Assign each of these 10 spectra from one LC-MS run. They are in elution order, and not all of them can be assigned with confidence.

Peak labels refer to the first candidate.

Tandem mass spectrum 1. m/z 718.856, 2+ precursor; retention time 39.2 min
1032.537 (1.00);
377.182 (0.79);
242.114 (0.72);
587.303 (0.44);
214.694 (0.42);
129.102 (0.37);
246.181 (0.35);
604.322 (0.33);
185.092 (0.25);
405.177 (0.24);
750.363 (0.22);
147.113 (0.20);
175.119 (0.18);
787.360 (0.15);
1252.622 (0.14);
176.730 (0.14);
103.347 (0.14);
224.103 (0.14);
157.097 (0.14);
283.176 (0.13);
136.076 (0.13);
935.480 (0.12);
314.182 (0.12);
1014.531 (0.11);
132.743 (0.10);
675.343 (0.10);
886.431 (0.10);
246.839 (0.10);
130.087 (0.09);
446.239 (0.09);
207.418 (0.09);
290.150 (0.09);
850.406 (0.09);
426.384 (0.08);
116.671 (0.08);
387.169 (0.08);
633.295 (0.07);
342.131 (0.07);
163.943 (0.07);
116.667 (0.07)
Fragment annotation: none made
Peptide call: not identified
Observed mass: 1435.697 Da

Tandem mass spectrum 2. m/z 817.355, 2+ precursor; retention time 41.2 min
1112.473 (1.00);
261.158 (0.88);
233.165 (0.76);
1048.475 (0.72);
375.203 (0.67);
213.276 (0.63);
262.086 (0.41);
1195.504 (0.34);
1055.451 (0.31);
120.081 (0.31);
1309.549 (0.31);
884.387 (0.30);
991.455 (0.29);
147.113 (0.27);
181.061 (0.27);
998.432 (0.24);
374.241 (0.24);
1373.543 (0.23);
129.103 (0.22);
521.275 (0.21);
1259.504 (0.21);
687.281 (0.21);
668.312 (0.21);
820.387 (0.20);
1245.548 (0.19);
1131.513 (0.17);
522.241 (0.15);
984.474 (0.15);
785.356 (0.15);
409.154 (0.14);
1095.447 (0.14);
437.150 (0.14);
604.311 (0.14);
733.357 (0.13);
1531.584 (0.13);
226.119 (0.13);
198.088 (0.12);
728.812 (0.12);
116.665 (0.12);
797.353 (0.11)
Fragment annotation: y1 (147.113), y3 (374.241), y5 (668.312), y6 (797.353), y7 (884.387), y8 (998.432), y9 (1055.451), y10 (1112.473), y11 (1259.504), y12 2+ (687.281), b2 (261.158), b3 (375.203), b4 (522.241), y1-H2O (129.103), y10-NH3 (1095.447), y11-CH4SO (1195.504), y12-CH4SO (1309.549), a2 (233.165), prec-CH4SO 2+ (785.356), int. NM[+15.9949] (262.086), int. FNM[+15.9949] (409.154), immonium F (120.081)
Peptide call: IFNM[+15.9949]GGNSEMM[+31.9898]LNK (45%); IFNM[+15.9949]GGNSEM[+31.9898]MLNK (45%)
Observed mass: 1632.695 Da

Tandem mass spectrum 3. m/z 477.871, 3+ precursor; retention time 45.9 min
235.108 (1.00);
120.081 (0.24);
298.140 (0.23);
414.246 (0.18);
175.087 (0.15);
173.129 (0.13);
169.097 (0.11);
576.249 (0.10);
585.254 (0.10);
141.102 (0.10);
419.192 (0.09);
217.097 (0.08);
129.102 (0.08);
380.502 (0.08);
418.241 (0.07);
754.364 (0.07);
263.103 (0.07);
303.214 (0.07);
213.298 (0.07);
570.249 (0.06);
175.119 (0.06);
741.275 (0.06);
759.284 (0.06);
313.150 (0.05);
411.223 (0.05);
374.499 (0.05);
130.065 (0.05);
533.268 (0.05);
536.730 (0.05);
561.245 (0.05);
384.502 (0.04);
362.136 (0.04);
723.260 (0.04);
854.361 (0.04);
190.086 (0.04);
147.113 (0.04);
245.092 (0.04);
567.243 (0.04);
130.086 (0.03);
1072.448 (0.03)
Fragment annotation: y1 (147.113), y2 (303.214), y3 (418.241), y4 (533.268), y6 (759.284), y9 (1072.448), y9 2+ (536.730), y10 2+ (585.254), b2 (263.103), y1-H2O (129.102), y1-NH3 (130.086), y6-H2O (741.275), y7-H2O (854.361), y10-H2O 2+ (576.249), b2-H2O (245.092), a2 (235.108), int. PA-CO (141.102), int. PA (169.097), int. PAE (298.140), int. PAEI (411.223), immonium F (120.081)
Peptide call: DFPAEISDDDRK with an aluminium ion in place of three protons (+23.958 Da); the site is not settled (90%)
Protein: Uncharacterized protein (AWC38_SpisGene4534, A0A2B4SQ90); Species: Stylophora pistillata; Observed mass: 1430.591 Da

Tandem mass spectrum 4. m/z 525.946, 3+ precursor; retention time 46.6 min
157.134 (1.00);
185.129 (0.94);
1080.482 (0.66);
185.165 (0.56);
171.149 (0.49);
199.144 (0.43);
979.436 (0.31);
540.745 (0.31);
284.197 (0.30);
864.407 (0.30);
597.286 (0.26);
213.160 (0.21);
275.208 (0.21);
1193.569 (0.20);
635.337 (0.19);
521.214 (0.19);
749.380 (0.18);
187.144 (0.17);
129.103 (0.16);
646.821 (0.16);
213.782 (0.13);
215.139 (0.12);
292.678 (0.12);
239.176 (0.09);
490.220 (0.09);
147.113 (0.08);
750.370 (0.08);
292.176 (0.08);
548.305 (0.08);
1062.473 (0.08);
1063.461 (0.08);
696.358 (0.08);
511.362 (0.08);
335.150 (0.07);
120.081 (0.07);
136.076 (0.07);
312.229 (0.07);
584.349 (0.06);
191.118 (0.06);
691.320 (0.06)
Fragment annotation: y1 (147.113), y2 (275.208), y5 (548.305), y6 (635.337), y7 (749.380), y8 (864.407), y9 (979.436), y9 2+ (490.220), y10 (1080.482), y10 2+ (540.745), y11 (1193.569), y11 2+ (597.286), y12 2+ (646.821), y13 2+ (696.358), b2 (185.129), b3 (284.197), y1-H2O (129.103), y10-H2O (1062.473), y10-NH3 (1063.461), a2 (157.134), int. VV-CO (171.149), int. LV-CO (185.165), int. IT-CO (187.144), int. VV (199.144), int. LV (213.160), int. IT (215.139), int. LVV (312.229)
Peptide call: ALVVITDN[+0.9840]NSGTDKK (80%); ALVVITDNN[+0.9840]SGTDKK (15%)
Protein: Hemicentin-like protein (g11674, M1HHN9); Species: Stylophora pistillata; Observed mass: 1574.816 Da

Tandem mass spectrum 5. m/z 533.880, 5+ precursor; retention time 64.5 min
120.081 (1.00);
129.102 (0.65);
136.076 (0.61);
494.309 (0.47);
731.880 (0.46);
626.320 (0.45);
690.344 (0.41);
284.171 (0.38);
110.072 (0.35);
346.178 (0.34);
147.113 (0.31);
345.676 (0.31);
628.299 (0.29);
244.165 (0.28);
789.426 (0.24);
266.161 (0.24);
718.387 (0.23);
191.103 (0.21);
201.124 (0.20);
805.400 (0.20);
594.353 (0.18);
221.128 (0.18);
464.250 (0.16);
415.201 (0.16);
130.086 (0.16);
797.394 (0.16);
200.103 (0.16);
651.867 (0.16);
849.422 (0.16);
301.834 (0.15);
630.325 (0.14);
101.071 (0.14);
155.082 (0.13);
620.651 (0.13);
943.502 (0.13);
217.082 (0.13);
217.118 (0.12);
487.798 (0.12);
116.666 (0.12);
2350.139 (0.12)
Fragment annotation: y1 (147.113), y2 (284.171), y4 (494.309), y8 2+ (487.798), b7 (718.387), b8 (789.426), b10 (943.502), y1-H2O (129.102), y1-NH3 (130.086), y2-H2O (266.161), immonium Q (101.071), immonium H (110.072), immonium Y (136.076)
Peptide call: LKAQYGGAPGLMC[+57.0215]DN[+0.9840]IRPVQPLHK selected as M+1 (80%); LKAQYGGAPGLMC[+57.0215]DNIRPVQPLHK selected as M+2 (5%); LKAQYGGAPGLMC[+57.0215]DNIRPVQ[+0.9840]PLHK selected as M+1 (5%)
Protein: carbonic anhydrase (CA2, C0IX24); Species: Stylophora pistillata; Observed mass: 2664.364 Da (M+1 peak)

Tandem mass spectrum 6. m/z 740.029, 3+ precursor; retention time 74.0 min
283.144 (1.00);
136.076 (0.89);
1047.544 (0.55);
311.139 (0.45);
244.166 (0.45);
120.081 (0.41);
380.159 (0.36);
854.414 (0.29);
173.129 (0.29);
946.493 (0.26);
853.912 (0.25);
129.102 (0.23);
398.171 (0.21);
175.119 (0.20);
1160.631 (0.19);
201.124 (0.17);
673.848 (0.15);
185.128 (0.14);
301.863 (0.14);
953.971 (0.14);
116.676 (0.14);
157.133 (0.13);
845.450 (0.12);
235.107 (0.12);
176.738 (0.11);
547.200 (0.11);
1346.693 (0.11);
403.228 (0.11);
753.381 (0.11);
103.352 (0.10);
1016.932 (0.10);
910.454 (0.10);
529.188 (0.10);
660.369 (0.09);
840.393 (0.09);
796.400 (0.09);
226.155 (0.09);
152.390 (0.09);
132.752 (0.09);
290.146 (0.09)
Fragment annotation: y1 (175.119), y2 (290.146), y3 (403.228), y5 (660.369), y7 (845.450), y8 (946.493), y9 (1047.544), y10 (1160.631), y12 (1346.693), y12 2+ (673.848), y15 2+ (796.400), y16 2+ (853.912), y17 2+ (910.454), y18 2+ (953.971), b2 (311.139), b3 (398.171), b3-H2O (380.159), a2 (283.144), int. SI-CO (173.129), int. SI (201.124), int. FS (235.107), immonium F (120.081), immonium Y (136.076), y16 2+ isotope (854.414)
Peptide call: YFSIN[+0.9840]SGTGEITTANEKLDR selected as M+1 (90%)
PTMs: deamidation on N5; Calculated mass: 2216.0597 Da; Protein: Protocadherin Fat 4 (FAT4, A0A2B4T2G2); Species: Stylophora pistillata; Observed mass: 2217.065 Da (M+1 peak); Order not shown by the fragments: Y1-F2, S6-T8, G9-E10, A14-N15, E16-K17

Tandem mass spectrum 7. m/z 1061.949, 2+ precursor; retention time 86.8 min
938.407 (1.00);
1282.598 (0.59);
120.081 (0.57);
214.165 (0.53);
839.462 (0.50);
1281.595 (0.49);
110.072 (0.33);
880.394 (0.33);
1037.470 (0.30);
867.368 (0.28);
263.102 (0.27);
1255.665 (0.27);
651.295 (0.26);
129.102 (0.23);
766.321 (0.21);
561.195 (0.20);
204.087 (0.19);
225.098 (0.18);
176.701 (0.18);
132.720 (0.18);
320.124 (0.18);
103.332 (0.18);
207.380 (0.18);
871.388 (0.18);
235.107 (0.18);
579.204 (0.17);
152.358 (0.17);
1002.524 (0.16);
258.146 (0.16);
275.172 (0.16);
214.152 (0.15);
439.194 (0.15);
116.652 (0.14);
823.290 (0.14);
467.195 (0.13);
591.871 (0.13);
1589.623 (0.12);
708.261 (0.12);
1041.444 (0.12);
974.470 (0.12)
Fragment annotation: y2 (275.172), y6 (651.295), y7 (766.321), y8 (867.368), y9 (938.407), y10 (1037.470), y12 (1281.595), b2 (263.102), b4 (467.195), y1-H2O (129.102), y2-NH3 (258.146), b7-H2O (708.261), b8-H2O (823.290), a2 (235.107), a4 (439.194), int. DFG (320.124), immonium F (120.081), y12 isotope (1282.598)
Peptide call: FDFGDGSDPFVATDSSSDQK selected as M+1 (90%)
PTMs: none; Calculated mass: 2120.8811 Da; Protein: Polycystic kidney disease protein 1-like 1 (PKD1L1, A0A2B4SPA5); Species: Stylophora pistillata; Observed mass: 2121.883 Da (M+1 peak); Order not shown by the fragments: F1-D2, F3-G4, D5-D8, P9-F10, S15-D18, Q19-K20

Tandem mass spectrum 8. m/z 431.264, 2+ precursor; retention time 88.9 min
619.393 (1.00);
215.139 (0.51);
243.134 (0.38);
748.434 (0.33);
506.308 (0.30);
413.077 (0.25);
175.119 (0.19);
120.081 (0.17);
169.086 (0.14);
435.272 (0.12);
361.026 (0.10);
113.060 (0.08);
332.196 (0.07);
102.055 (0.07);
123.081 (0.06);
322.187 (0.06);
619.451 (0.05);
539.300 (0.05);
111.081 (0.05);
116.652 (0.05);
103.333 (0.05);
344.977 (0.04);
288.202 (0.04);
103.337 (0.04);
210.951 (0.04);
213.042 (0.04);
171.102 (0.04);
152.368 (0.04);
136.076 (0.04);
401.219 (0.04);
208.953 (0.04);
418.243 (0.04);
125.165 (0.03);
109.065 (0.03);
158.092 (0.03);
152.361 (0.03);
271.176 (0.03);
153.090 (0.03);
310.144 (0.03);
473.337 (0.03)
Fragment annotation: y1 (175.119), y2 (288.202), y3 (435.272), y4 (506.308), y5 (619.393), y6 (748.434), b2 (243.134), y1-NH3 (158.092), y2-NH3 (271.176), y3-NH3 (418.243), a2 (215.139), int. LAF (332.196), immonium E (102.055), immonium F (120.081)
Peptide call: LELAFIR (99%)
PTMs: none; Calculated mass: 860.5120 Da; Protein: Deleted in malignant brain tumors 1 protein (Dmbt1, A0A2B4RL55); Species: Stylophora pistillata; Observed mass: 860.513 Da; Order not shown by the fragments: none

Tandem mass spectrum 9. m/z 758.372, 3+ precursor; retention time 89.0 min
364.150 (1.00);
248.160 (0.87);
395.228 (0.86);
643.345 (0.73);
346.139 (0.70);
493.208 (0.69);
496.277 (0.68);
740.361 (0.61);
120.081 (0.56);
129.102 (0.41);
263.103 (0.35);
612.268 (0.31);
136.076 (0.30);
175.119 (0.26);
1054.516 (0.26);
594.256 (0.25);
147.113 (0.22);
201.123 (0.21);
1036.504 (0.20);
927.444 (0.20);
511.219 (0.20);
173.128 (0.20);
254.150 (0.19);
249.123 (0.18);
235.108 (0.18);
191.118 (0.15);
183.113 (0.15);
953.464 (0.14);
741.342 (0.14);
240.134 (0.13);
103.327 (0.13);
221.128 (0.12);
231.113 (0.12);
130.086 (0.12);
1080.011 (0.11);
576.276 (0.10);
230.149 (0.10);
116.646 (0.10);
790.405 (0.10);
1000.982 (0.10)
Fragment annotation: y1 (175.119), y5 (576.276), y7 (790.405), y8 (953.464), y9 (1054.516), y17 2+ (927.444), y18 2+ (1000.982), y19 2+ (1036.504), y20 2+ (1080.011), b2 (201.123), b2-H2O (183.113), b3-H2O (254.150), a2 (173.128), immonium F (120.081), immonium Y (136.076)
Peptide call: LSAFDGDVGDKITYTLSENAR selected as M+1 (90%)
PTMs: none; Calculated mass: 2271.1019 Da; Protein: Protocadherin Fat 4 (FAT4, A0A2B4T2G2); Species: Stylophora pistillata; Observed mass: 2272.094 Da (M+1 peak); Order not shown by the fragments: D5-I12, T15-L16, S17-A20

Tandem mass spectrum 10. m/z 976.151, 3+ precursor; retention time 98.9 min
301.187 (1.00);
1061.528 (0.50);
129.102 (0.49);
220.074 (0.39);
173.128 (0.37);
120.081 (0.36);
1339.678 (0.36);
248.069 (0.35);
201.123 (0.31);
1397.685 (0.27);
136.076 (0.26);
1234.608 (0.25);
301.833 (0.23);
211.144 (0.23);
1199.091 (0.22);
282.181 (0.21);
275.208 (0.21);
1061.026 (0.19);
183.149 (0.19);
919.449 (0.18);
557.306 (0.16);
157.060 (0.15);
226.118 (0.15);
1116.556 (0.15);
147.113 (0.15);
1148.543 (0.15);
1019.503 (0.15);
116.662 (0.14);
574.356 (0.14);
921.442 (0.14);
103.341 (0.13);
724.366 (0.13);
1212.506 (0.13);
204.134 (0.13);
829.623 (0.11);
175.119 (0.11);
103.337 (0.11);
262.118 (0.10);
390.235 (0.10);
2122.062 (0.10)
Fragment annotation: y1 (147.113), y2 (275.208), y3 (390.235), y5 (574.356), y12 (1397.685), y18 2+ (1061.026), y20 2+ (1199.091), y21 2+ (1234.608), y23 2+ (1339.678), b2 (248.069), y1-H2O (129.102), y19-H2O 2+ (1116.556), a2 (220.074), int. PLA (282.181), int. PYTFSK (724.366), immonium F (120.081), immonium Y (136.076), y18 2+ isotope (1061.528)
Peptide call: C[+57.0215]SPLAFQ[+0.9840]PYTFSKPDSEFTFAIDKK selected as M+1 (70%); C[+57.0215]SPLAFQPYTFSKPDSEFTFAIDKK selected as M+2 (20%)
Protein: Contactin-associated protein-like 2 (Cntnap2, A0A2B4SVV2); Species: Stylophora pistillata; Observed mass: 2925.431 Da (M+1 peak)

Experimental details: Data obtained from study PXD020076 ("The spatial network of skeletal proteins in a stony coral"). The sample derives from Stylophora pistillata. The study maps spatial protein–protein interactions among the organic matrix proteins embedded in the skeleton of the stony coral Stylophora pistillata. Cleaned, powdered skeleton was chemically cross-linked with BS3, then decalcified in EDTA, giving EDTA-soluble and EDTA-insoluble protein fractions. Cross-linked peptides were identified by tandem mass spectrometry to build interaction networks. Experimental condition: material: skeleton (cleaned skeletal powder); treatment: BS3 cross-linking; extract: EDTA-soluble skeletal organic matrix. The peptides result from digestion with trypsin. Analysis was carried out on Q Exactive HF.